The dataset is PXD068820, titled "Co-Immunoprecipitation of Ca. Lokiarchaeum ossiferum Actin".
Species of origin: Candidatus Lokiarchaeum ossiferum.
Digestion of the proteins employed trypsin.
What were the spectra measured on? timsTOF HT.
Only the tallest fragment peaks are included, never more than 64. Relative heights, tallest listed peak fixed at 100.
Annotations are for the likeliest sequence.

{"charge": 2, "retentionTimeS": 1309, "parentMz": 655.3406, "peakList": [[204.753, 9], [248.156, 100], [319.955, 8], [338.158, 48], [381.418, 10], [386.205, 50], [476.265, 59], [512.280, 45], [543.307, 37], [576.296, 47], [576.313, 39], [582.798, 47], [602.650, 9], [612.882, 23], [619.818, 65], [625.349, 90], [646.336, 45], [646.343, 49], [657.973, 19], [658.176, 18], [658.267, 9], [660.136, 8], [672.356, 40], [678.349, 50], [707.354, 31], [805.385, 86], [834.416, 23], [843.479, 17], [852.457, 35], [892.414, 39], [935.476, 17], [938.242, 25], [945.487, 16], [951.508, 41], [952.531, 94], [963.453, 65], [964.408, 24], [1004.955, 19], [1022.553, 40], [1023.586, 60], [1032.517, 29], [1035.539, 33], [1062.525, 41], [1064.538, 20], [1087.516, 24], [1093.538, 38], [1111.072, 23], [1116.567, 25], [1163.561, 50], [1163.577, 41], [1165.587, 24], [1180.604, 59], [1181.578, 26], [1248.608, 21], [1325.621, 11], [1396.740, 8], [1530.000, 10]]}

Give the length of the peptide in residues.
12 residues.

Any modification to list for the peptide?
None.

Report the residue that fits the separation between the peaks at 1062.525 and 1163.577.
Measured gap 101.052 versus residue mass 101.048: a match to threonine (T).

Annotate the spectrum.
248.16 y2+ +TK, 476.27 y4+ +EV, 852.46 y7+ +GRY, 951.51 y8+ +V, 1022.55 y9+ +A, 576.31 y10++ +E, 619.82 y11++ +S, 834.42 b8+, 963.45 b9+ +E, 1062.53 b10+ +V, 1163.58 b11+ +T, 646.34 precursor-H2O++

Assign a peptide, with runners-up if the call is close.
- ASEAVGRYEVTK: firm

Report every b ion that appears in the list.
b8, b9, b10 and b11.